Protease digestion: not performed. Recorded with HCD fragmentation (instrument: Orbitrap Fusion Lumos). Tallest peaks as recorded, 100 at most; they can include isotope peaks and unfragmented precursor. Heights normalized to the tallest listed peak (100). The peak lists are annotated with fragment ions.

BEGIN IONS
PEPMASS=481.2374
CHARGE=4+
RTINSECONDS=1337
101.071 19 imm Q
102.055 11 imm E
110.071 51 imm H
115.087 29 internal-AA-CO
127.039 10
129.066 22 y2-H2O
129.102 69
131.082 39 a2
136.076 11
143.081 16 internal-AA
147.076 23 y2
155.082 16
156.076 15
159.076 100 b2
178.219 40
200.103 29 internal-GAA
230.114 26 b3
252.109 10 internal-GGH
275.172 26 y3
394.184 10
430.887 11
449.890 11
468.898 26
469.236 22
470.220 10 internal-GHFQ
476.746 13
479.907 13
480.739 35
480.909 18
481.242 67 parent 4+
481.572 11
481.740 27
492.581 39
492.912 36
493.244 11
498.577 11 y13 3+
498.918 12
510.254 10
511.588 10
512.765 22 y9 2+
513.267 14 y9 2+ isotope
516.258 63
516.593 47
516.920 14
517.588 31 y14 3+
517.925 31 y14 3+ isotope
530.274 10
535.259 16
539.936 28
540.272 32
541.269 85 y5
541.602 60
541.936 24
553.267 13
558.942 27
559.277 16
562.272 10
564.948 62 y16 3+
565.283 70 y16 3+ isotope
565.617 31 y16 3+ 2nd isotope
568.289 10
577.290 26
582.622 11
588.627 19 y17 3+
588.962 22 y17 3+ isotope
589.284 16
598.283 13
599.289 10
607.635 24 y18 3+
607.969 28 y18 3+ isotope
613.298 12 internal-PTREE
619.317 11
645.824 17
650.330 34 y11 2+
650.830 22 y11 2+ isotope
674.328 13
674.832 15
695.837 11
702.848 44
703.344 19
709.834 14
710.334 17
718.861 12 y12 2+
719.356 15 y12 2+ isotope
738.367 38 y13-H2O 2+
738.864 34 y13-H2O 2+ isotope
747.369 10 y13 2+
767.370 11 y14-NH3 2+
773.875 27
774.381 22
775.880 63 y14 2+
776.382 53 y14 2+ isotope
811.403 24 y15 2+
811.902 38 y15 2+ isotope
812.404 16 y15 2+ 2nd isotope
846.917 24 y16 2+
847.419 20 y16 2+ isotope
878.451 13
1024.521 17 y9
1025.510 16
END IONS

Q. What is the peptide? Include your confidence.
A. TGAAAGGHFQPTREEHKAG [high, 99%]